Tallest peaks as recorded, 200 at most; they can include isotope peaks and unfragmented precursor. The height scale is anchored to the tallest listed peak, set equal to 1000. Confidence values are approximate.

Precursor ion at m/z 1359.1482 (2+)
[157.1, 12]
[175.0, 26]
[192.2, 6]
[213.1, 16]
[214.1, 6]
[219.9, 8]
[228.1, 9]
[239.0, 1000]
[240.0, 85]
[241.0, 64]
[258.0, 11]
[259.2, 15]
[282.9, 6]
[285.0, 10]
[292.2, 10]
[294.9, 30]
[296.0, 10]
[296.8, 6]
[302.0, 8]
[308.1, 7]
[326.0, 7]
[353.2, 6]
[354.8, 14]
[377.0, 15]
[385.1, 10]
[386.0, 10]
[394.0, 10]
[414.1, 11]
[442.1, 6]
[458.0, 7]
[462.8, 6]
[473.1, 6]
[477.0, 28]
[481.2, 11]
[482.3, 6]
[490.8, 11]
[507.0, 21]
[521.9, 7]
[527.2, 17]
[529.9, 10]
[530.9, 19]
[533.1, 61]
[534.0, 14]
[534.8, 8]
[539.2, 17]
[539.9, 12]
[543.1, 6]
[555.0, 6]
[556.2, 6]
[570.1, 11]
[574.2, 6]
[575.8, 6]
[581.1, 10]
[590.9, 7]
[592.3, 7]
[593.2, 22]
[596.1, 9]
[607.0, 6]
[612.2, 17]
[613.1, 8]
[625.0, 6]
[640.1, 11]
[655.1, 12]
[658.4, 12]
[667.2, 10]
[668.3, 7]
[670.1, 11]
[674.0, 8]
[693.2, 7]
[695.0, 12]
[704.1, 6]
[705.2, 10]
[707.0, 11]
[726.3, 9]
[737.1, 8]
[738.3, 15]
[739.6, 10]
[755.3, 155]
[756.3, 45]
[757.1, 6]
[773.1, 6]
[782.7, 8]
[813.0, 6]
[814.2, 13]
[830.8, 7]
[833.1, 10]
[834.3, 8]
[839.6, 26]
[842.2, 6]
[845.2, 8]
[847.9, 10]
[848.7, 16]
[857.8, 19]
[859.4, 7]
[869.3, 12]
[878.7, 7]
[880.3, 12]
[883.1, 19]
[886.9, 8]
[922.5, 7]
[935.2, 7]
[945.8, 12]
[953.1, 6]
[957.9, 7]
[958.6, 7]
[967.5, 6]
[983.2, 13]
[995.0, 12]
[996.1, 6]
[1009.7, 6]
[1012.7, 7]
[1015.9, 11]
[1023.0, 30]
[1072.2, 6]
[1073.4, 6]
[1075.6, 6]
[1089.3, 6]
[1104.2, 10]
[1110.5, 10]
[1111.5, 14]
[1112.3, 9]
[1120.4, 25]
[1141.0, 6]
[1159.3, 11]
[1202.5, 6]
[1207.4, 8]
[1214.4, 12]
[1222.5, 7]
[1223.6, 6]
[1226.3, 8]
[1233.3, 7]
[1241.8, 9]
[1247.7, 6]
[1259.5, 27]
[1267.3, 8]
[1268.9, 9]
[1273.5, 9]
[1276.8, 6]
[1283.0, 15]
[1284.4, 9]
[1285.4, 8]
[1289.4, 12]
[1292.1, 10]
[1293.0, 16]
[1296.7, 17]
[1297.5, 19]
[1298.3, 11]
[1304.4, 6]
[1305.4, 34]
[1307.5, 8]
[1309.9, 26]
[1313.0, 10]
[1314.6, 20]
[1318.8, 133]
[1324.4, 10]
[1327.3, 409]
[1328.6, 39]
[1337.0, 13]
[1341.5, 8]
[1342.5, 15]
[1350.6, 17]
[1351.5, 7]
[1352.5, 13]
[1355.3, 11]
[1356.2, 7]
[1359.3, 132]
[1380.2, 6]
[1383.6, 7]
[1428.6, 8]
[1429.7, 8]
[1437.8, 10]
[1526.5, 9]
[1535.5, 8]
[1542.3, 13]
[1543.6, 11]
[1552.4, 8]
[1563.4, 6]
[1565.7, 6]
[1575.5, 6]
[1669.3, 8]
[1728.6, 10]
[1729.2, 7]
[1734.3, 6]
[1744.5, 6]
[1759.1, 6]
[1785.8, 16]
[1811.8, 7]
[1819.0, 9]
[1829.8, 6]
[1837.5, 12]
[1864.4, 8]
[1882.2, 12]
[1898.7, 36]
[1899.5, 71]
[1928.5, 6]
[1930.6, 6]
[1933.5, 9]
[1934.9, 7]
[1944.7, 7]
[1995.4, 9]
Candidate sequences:
  RQEIIDSM[Oxidation]GENNGFTSMVVLCTTR - fairly confident
Explained intensity: 7%; Backbone bonds with an ion: 3 of 23; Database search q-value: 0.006; Precursor neutral mass: 2716.282 Da
Marked peaks:
- 175.0: y1
- 593.2: y5
- 755.3: b6
- 756.3: b6 iso1
- 1898.7: a17

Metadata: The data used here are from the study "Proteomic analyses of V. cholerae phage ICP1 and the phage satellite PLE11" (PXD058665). The study's record names Vibrio cholerae O1 biovar El Tor str. N16961 and Vibrio phage ICP1_2006_E. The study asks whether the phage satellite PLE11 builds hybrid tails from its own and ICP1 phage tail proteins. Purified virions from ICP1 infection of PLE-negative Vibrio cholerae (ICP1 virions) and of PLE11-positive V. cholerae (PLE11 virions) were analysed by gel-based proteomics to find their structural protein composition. Recorded for this sample: strain: ICP1_2006_Dha_E deltaCRISPR deltacas2-3; material: purified ICP1 virions; genotype: PLE-negative host; treatment: infection with ICP1_2006_Dha_E deltaCRISPR deltacas2-3 at MOI 2.5. Proteolytic enzyme: trypsin. Fragmentation by HCD; spectra measured on Orbitrap Fusion Lumos. The fragment scans are low resolution (about ±0.5 m/z).